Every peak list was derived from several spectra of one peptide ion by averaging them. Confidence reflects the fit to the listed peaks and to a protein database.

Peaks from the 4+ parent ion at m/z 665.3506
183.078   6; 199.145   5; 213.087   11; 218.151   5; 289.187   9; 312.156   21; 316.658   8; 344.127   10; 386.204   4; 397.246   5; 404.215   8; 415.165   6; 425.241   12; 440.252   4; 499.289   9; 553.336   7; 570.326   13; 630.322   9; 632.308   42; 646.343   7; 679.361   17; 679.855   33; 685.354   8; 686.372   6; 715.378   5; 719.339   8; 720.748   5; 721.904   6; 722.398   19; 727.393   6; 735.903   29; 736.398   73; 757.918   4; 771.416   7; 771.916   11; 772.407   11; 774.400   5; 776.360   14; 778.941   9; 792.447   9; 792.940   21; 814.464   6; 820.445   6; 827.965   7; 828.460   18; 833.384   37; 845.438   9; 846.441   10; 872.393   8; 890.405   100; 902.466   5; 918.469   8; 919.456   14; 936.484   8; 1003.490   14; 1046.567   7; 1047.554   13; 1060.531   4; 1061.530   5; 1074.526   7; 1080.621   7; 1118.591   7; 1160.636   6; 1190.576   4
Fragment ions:
y2 +AK 218.151
y3 +A 289.187
y4 +D 404.215
y6 +PM 632.308
y6 2+ 316.658
y7 +S 719.339
y8 +G 776.360
y9 +G 833.384
y10 +G 890.405
y11 +L 1003.490
y12 +A 1074.526
b4 386.204
b5 +L 499.289
b6 +A 570.326
b9 +NSF[Deamidated] 919.456
b10 +K 1047.554
b12 2+ +PD 630.322
b13 2+ +V 679.855
b14 2+ +I 736.398
b15 2+ +I 792.940
b16 2+ +A 828.460
y10-H2O 872.393
b14-H2O 2+ 727.393
internal PD 213.087
internal PDV 312.156
internal PMD 344.127
internal PMDA 415.165
internal PDVI 425.241
internal KPDV 440.252
Call: KGAELANSF[Deamidated]KPDVIIALGGGSPMDAAK
Assignment confidence: almost certain
Monoisotopic mass: 2657.3735 Da
Source protein: Bifunctional aldehyde-alcohol dehydrogenase AdhE (adhE, P0A9Q7)
Location: 527-553
Protein's organism: Escherichia coli

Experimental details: Biological source: Escherichia coli. These are HCD spectra.